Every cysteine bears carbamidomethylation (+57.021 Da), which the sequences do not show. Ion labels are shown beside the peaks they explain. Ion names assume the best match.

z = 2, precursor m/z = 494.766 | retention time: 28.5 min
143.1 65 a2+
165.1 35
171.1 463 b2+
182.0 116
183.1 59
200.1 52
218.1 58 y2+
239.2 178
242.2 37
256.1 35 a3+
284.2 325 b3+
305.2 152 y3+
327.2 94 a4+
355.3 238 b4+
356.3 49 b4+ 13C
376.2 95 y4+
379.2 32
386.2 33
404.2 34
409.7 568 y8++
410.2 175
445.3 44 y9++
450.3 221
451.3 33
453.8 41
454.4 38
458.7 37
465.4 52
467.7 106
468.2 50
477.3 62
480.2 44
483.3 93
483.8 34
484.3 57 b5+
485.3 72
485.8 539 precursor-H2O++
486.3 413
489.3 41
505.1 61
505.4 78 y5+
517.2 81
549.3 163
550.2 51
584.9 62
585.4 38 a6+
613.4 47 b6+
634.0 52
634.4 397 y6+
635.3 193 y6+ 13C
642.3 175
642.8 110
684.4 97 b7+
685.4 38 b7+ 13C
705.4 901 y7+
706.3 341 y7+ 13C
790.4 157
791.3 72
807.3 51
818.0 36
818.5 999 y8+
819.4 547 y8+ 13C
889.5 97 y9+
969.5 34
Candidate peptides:
1. VAIAEEASAK: 99%
Chemical formula: C42H73N11O16 | Bonds covered: 8 of 9 | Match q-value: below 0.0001 | Source protein: DFDF domain-containing protein (AB1Y20_005389, A0AB34J635) | Taxon: Prymnesium parvum | Observed mass: 987.517 Da | Order taken from the database: A9-K10

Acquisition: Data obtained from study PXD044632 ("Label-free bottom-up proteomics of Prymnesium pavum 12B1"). The sample comes from Prymnesium parvum. Recorded for this sample: strain: 12B1; material: lyophilized cell pellet; extract: tryptic peptides (urea/SDS lysate). The digesting enzyme was trypsin. Instrument = Orbitrap Fusion; fragmentation = CID. Low-resolution MS/MS; allow 0.5 m/z on fragment masses.